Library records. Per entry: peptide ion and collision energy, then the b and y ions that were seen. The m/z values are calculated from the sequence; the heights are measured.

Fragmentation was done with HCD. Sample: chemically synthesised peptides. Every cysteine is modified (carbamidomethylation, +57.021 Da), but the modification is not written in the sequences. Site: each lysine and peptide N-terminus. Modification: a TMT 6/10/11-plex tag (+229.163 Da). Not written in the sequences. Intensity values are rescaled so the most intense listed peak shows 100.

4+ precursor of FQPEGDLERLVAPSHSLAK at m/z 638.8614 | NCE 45
```text
376.2757 : 100 y1
377.2386 : 44 b1
447.3128 : 82 y2
505.2972 : 71 b2
560.3969 : 45 y3
647.4290 : 58 y4
651.3380 : 30 b9 2+
707.8801 : 15 b10 2+
731.3926 : 12 b4
757.4142 : 36 b11 2+
792.9328 : 31 b12 2+
841.4592 : 7 b13 2+
884.9752 : 20 b14 2+
903.4410 : 35 b6
1016.5250 : 9 b7
1145.5676 : 8 b8
```

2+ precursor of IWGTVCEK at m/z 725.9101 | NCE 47
```text
343.2543 : 100 b1
376.2757 : 46 y1
505.3183 : 17 y2
529.3336 : 16 b2
586.3550 : 25 b3
665.3490 : 29 y3
687.4027 : 18 b4
764.4174 : 7 y4
786.4711 : 4 b5
865.4651 : 3 y5
922.4865 : 8 y6
1108.5658 : 4 y7
```

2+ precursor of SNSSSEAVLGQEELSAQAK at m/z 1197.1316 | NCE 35
```text
317.2022 : 14 b1
376.2757 : 61 y1
431.2452 : 18 b2
447.3128 : 54 y2
518.2772 : 18 b3
575.3714 : 36 y3
605.3092 : 21 b4
646.4086 : 36 y4
692.3412 : 18 b5
733.4406 : 50 y5
821.3839 : 68 b6
846.5247 : 25 y6
892.4210 : 93 b7
975.5672 : 21 y7
991.4894 : 100 b8
1104.5735 : 68 b9
1161.5948 : 18 b10
1232.6685 : 11 y9
1289.6898 : 71 y10
1402.7739 : 43 y11
1418.6960 : 11 b12
1501.8423 : 14 y12
1547.7386 : 11 b13
1572.8794 : 11 y13
1660.8228 : 7 b14
1747.8547 : 4 b15
1946.9504 : 4 b17
```

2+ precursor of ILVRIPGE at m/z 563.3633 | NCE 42
```text
302.1347 : 25 y3
343.2543 : 89 b1
356.2576 : 42 b4 2+
415.2187 : 52 y4
456.3383 : 100 b2
555.4067 : 66 b3
571.3198 : 12 y5
670.3882 : 43 y6
783.4723 : 67 y7
```

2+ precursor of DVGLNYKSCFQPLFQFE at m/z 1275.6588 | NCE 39
```text
148.0604 : 8 y1
295.1288 : 10 y2
345.1971 : 52 b1
423.1874 : 5 y3
444.2656 : 16 b2
501.2870 : 17 b3
614.3711 : 12 b4
668.3873 : 10 b8 2+
728.4140 : 21 b5
748.4026 : 29 b9 2+
821.9368 : 34 b10 2+
885.9661 : 100 b11 2+
891.4774 : 11 b6
934.4925 : 10 b12 2+
991.0345 : 24 b13 2+
1248.7352 : 11 b7
```

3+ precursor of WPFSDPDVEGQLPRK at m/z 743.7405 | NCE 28
```text
315.2184 : 1 y3 2+
371.7605 : 1 y4 2+
376.2757 : 2 y1
416.2495 : 56 b1
464.3005 : 24 y6 2+
528.8218 : 1 y7 2+
578.3560 : 35 y8 2+
629.4296 : 2 y3
684.3959 : 100 y10 2+
741.9093 : 1 y11 2+
747.4027 : 1 b4
785.4254 : 3 y12 2+
858.9595 : 2 y13 2+
862.4297 : 23 b5
907.4859 : 42 y14 2+
927.5937 : 1 y6
1074.5094 : 5 b7
1302.6204 : 1 b9
```

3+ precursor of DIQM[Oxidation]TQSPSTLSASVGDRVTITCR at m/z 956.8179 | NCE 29
```text
175.1190 : 38 y1
345.1971 : 62 b1
453.2529 : 100 y7 2+
458.2812 : 38 b2
586.3398 : 50 b3
733.3752 : 12 b4
749.3975 : 12 y6
905.4985 : 25 y7
910.4702 : 38 y17 2+
953.9862 : 25 y18 2+
962.4814 : 12 b6
1018.0155 : 38 y19 2+
1049.5134 : 25 b7
1060.5282 : 38 b18 2+
1068.5393 : 25 y20 2+
1110.0624 : 25 b19 2+
```

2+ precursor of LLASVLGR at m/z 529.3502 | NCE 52
```text
175.1190 : 100 y1
232.1404 : 26 y2
343.2543 : 89 b1
345.2245 : 16 y3
444.2929 : 9 y4
456.3383 : 67 b2
527.3754 : 91 b3
531.3250 : 10 y5
602.3621 : 16 y6
614.4075 : 90 b4
713.4759 : 6 b5
715.4461 : 13 y7
```

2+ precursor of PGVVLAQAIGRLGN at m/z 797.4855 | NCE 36
```text
133.0608 : 8 y1
190.0822 : 5 y2
303.1663 : 9 y3
327.2230 : 3 b1
384.2444 : 38 b2
459.2674 : 4 y4
483.3128 : 100 b3
516.2889 : 13 y5
582.3813 : 63 b4
629.3729 : 7 y6
646.4060 : 53 b11 2+
695.4653 : 49 b5
700.4100 : 10 y7
702.9481 : 12 b12 2+
731.4588 : 22 b13 2+
766.5024 : 32 b6
828.4686 : 12 y8
894.5610 : 26 b7
899.5057 : 23 y9
965.5981 : 30 b8
1012.5898 : 26 y10
1078.6823 : 13 b9
1111.6582 : 29 y11
1135.7036 : 5 b10
1210.7267 : 4 y12
1267.7480 : 7 y13
```

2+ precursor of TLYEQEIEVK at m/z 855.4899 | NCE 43
```text
331.2179 : 100 b1
376.2757 : 65 y1
444.3019 : 63 b2
475.3441 : 35 y2
604.3867 : 19 y3
607.3653 : 28 b3
717.4708 : 12 y4
736.4079 : 28 b4
846.5134 : 7 y5
864.4664 : 18 b5
974.5720 : 4 y6
993.5090 : 27 b6
1103.6146 : 3 y7
1106.5931 : 6 b7
1235.6357 : 8 b8
1266.6779 : 3 y8
1334.7041 : 1 b9
1379.7620 : 1 y9
```

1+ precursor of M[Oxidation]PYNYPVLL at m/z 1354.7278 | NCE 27
```text
245.1860 : 3 y2
377.2056 : 85 b1
441.3072 : 25 y4
474.2584 : 3 b2
604.3705 : 10 y5
637.3217 : 25 b3
751.3646 : 51 b4
914.4280 : 100 b5
978.5295 : 21 y8
1110.5492 : 10 b7
1223.6332 : 8 b8
```

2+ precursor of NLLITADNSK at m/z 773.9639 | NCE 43
```text
344.2131 : 100 b1
376.2757 : 21 y1
457.2972 : 89 b2
463.3078 : 18 y2
570.3813 : 70 b3
577.3507 : 34 y3
683.4653 : 21 b4
692.3776 : 9 y4
763.4147 : 10 y5
784.5130 : 7 b5
855.5501 : 2 b6
864.4624 : 19 y6
970.5771 : 6 b7
977.5465 : 9 y7
1084.6200 : 1 b8
1090.6306 : 5 y8
1203.7146 : 2 y9
```

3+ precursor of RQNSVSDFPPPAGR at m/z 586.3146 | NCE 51
```text
175.1190 : 61 y1
193.6393 : 8 b1 2+
200.6188 : 7 y4 2+
232.1404 : 11 y2
249.1452 : 15 y5 2+
257.6686 : 6 b2 2+
303.1775 : 11 y3
314.6901 : 12 b3 2+
358.2061 : 25 b4 2+
386.2713 : 24 b1
400.2303 : 83 y4
407.7403 : 7 b5 2+
451.2563 : 10 b6 2+
497.2831 : 100 y5
508.7697 : 90 b7 2+
514.3299 : 6 b2
582.3040 : 3 b8 2+
594.3358 : 37 y6
628.3728 : 8 b3
715.4048 : 10 b4
741.4042 : 12 y7
814.4733 : 3 b5
901.5053 : 4 b6
1016.5322 : 25 b7
```